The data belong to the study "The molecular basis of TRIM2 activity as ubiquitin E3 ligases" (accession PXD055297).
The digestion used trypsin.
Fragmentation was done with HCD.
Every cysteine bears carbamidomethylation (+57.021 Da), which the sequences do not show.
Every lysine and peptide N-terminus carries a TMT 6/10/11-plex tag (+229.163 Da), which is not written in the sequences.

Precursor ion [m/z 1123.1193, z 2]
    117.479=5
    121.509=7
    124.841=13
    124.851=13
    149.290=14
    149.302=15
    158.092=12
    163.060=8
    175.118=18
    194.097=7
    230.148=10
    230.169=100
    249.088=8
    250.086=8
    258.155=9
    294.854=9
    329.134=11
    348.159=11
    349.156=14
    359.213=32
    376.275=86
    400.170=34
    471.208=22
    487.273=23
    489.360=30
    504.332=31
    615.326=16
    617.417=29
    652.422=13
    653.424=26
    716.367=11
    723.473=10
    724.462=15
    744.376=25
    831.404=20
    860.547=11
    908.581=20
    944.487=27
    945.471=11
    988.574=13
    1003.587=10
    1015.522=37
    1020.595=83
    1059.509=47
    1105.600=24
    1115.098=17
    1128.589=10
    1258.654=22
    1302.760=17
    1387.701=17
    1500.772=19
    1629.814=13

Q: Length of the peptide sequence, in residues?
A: A total of 15 residues.

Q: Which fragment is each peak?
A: y1 376.28, y2 504.33, y3 617.42, y6 988.57, b1 359.21, b2 487.27, b3 615.33, b4 744.38, b5 831.40, b6 944.49, b7 1015.52, intact tag 230.17

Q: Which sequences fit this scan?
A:
1. EQQESLALEELELQK: confident

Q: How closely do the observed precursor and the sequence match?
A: Since the calculated m/z is 1123.1200, the error works out to -0.6 ppm.

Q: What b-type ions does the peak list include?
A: b1, b2, b3, b4, b5, b6 and b7.

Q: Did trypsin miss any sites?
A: No missed cleavages.